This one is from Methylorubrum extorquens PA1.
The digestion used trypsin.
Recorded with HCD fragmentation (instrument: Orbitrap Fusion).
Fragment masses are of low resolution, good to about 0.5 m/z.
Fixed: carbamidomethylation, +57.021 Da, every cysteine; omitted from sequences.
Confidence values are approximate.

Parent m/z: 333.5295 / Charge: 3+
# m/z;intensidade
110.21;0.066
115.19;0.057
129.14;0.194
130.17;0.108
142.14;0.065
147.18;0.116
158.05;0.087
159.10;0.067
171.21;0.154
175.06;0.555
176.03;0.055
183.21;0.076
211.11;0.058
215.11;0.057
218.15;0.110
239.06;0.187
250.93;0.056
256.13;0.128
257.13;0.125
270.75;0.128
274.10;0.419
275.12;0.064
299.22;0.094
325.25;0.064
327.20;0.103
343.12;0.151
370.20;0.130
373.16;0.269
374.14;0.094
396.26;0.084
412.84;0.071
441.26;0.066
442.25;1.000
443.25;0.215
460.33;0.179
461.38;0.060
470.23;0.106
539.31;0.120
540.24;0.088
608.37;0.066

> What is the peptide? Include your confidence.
{"VRADPSVVR": "99%"}

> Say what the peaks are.
175.06 (y(1) +R), 274.10 (y(2) +V), 373.16 (y(3) +V), 460.33 (y(4) +S), 256.13 (b(2) +VR), 327.20 (b(3) +A), 442.25 (b(4) +D), 539.31 (b(5) +P), 412.84 (b(8)^2+ +SVV), 158.05 (y(1)-NH3), 441.26 (y(8)-H2O^2+), 608.37 (b(6)-H2O), 299.22 (a(3)), 374.14 (y(3) M+1), 443.25 (b(4) M+1), 461.38 (y(4) M+1)

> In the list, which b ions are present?
b2, b3, b4, b5 and b8.

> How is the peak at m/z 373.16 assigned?
The peak at m/z 373.16 is the ion y(3), which here means the last 3 residues (VVR), charge 1+.

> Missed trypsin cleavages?
1, on the C-terminal side of R2.